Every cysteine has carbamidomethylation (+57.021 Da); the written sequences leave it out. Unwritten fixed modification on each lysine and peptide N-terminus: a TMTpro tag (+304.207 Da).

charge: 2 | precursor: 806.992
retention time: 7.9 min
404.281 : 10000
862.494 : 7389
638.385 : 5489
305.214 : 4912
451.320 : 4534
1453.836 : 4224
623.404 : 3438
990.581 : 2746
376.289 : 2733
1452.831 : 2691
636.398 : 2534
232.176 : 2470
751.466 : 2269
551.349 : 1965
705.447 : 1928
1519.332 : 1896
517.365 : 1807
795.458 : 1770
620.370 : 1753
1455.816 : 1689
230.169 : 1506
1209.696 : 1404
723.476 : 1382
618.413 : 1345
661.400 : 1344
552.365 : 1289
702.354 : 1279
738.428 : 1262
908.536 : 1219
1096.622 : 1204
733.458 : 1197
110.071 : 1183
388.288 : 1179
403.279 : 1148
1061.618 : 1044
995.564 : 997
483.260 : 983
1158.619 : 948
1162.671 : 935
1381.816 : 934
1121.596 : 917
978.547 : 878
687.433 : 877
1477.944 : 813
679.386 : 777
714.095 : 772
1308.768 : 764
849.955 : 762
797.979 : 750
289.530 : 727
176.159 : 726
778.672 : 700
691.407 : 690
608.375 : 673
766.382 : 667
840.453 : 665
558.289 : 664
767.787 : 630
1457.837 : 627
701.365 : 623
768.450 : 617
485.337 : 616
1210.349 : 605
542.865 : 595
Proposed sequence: VLTSLGDATK - 99%
Chemical formula: C59[13C]14H127N13[15N]4O22; From protein: Hemoglobin subunit gamma-1 (HBG1, P69891); Species: Homo sapiens; Precursor neutral mass: 1611.969 Da
Peak identities: 404.281 = b1, 305.214 = tag ion, 451.320 = y1, 623.404 = y3, 990.581 = b7, 376.289 = a1, 705.447 = b4, 517.365 = b2, 795.458 = y5, 1209.696 = y9, 618.413 = b3, 552.365 = y2, 738.428 = y4, 908.536 = y6, 1096.622 = y8, 1061.618 = b8, 995.564 = y7, 1162.671 = b9, 978.547 = y7-NH3, 687.433 = b4-H2O, 797.979 = p-H2O++

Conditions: This one is from Homo sapiens. Experimental condition: run type: fraction series; material: spinal cord tissue; extract: high-pH reversed-phase peptide fraction; fraction: 23. The enzyme used for digestion was trypsin. For these measurements the instrument was Orbitrap Astral and fragmentation was done by HCD.